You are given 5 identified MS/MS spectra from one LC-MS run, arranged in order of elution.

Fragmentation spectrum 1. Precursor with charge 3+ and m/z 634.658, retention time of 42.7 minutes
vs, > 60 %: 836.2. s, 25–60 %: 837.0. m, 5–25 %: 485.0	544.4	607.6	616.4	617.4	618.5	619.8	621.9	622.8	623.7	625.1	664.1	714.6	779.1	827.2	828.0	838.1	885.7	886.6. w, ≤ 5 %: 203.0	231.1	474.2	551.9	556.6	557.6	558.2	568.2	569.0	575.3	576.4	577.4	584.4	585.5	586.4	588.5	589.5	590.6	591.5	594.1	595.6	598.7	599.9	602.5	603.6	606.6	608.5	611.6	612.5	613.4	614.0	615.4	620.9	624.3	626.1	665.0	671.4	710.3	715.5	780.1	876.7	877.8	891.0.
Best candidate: MVNETITQNDGTHSIIK as its M+1 isotope (99%)
Monoisotopic mass: 1899.9360 Da
Matched intensity: 44%
Order not shown by the fragments: T7-K17
Ions assigned:
231.1,b2+
474.2,b4+
607.6,y11++
664.1,y12++
714.6,y13++
779.1,y14++
827.2,y15-H2O++
836.2,y15++
885.7,y16++

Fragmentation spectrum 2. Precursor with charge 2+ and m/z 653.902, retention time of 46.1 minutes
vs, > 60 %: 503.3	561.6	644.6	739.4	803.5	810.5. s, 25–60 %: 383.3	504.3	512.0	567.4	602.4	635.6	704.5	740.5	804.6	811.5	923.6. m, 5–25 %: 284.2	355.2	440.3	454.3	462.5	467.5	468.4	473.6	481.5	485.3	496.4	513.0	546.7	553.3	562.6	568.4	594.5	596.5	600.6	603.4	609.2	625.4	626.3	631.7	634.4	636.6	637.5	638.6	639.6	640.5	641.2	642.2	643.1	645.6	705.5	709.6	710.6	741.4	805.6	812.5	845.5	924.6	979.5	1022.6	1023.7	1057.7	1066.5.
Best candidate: AIVVLAHVPATSK as its M+1 isotope (99%)
Monoisotopic mass: 1304.7816 Da
Matched intensity: 69%
Order not shown by the fragments: A1-I2, P9-K13
Ions assigned:
284.2,b3+
355.2,a4+
383.3,b4+
462.5,y9++
468.4,a5+
485.3,y5-H2O+
496.4,b5+
503.3,y5+
504.3,y5+ isotope
512.0,y10++
561.6,y11++
567.4,b6+
568.4,b6+ isotope
602.4,y6+
603.4,y6+ isotope
644.6,precursor-H2O++
704.5,b7+
705.5,b7+ isotope
739.4,y7+
740.5,y7+ isotope
803.5,b8+
804.6,b8+ isotope
810.5,y8+
811.5,y8+ isotope
923.6,y9+
924.6,y9+ isotope
1022.6,y10+
1023.7,y10+ isotope

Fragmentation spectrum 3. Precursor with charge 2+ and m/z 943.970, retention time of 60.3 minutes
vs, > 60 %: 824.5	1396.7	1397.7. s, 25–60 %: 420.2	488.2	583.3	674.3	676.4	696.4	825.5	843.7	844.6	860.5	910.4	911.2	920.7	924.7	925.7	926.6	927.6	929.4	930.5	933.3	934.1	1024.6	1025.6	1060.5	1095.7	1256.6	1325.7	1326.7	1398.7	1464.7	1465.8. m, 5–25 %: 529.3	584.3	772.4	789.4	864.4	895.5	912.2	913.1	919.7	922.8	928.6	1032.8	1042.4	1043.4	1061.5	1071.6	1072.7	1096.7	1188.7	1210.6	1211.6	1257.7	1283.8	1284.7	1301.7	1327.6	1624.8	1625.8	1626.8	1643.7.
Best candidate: IM(+15.99)NIADDASIQLYSSVK as its M+3 isotope (85%); or IM(+15.99)NIADDASIQ(+0.98)LYSSVK as its M+2 isotope (5%)
The 1 Da shift has two readings: isotope or deamidation.
Monoisotopic mass: 1882.9346 Da
Matched intensity: 53%
Order not shown by the fragments: I1-I4, S9-I10, S14-K17
Ions assigned (first sequence):
420.2,y4+
488.2,b4+
583.3,y5+
584.3,y5+ isotope
674.3,b6+
696.4,y6+
772.4,b7-NH3+
789.4,b7+
824.5,y7+
825.5,y7+ isotope
860.5,b8+
929.4,b9-H2O+
933.3,precursor-H2O++
1024.6,y9+
1025.6,y9+ isotope
1042.4,b10-H2O+
1060.5,b10+
1061.5,b10+ isotope
1095.7,y10+
1096.7,y10+ isotope
1188.7,b11+
1210.6,y11+
1211.6,y11+ isotope
1301.7,b12+
1325.7,y12+
1396.7,y13+
1397.7,y13+ isotope
1464.7,b13+
1465.8,b13+ isotope

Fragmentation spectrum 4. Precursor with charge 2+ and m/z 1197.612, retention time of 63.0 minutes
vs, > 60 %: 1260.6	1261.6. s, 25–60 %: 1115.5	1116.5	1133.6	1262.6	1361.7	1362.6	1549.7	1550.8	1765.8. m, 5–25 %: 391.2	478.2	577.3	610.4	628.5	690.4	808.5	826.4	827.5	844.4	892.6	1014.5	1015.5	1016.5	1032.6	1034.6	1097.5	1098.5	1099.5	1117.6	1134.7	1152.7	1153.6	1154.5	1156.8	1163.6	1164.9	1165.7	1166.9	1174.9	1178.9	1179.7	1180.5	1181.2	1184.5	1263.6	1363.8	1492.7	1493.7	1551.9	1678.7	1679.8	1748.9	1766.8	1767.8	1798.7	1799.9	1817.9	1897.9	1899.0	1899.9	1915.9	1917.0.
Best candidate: VSLNTISEGMTPEAATTIVSPM(+15.99)K as its M+1 isotope (90%)
Monoisotopic mass: 2392.1866 Da
Matched intensity: 66%
Order not shown by the fragments: V1-I6, P21-K23
Ions assigned:
391.2,y3+
478.2,y4+
577.3,y5+
610.4,b6-H2O+
628.5,b6+
690.4,y6+
826.4,b8-H2O+
827.5,b8-NH3+
844.4,b8+
892.6,y8+
1014.5,b10-H2O+
1032.6,b10+
1034.6,y10+
1115.5,b11-H2O+
1133.6,b11+
1134.7,b11+ isotope
1163.6,y11+
1260.6,y12+
1261.6,y12+ isotope
1361.7,y13+
1362.6,y13+ isotope
1492.7,y14+
1493.7,y14+ isotope
1549.7,y15+
1550.8,y15+ isotope
1678.7,y16+
1679.8,y16+ isotope
1748.9,y17-NH3+
1765.8,y17+
1766.8,y17+ isotope
1897.9,b19-H2O+
1899.0,b19-NH3+
1899.9,b19-NH3+ isotope
1915.9,b19+
1917.0,b19+ isotope

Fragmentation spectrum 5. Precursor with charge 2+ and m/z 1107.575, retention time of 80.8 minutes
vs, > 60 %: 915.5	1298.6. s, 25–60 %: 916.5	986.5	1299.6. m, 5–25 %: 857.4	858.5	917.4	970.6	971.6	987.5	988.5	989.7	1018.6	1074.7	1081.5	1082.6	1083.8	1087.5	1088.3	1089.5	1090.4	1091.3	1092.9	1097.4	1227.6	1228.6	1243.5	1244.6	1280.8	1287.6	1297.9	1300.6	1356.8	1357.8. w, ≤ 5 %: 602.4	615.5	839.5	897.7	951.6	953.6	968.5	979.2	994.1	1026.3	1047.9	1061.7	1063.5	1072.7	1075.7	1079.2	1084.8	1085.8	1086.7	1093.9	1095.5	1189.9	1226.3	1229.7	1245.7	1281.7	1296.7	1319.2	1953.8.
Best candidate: DATDLVEILEQAPSEENVLK as its M+1 isotope (90%)
Monoisotopic mass: 2212.1111 Da
Matched intensity: 65%
Order not shown by the fragments: D1-I8, E10-Q11, P13-E15, E16-V18, L19-K20
Ions assigned:
602.4,y5+
839.5,b8-H2O+
857.4,b8+
858.5,b8+ isotope
915.5,y8+
916.5,y8+ isotope
968.5,y9-H2O+
970.6,b9+
971.6,b9+ isotope
986.5,y9+
987.5,y9+ isotope
1081.5,b10-H2O+
1082.6,b10-H2O+ isotope
1097.4,y10-NH3+
1227.6,b11+
1228.6,b11+ isotope
1243.5,y11+
1244.6,y11+ isotope
1298.6,b12+
1299.6,b12+ isotope
1356.8,y12+
1953.8,b18+

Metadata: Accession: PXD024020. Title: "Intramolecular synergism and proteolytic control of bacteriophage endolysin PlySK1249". The study covers Streptococcus agalactiae FSL S3-026 and Streptococcus dysgalactiae subsp. equisimilis SK1249. Protease for the digest: trypsin. Fragment tolerance: 0.5 m/z.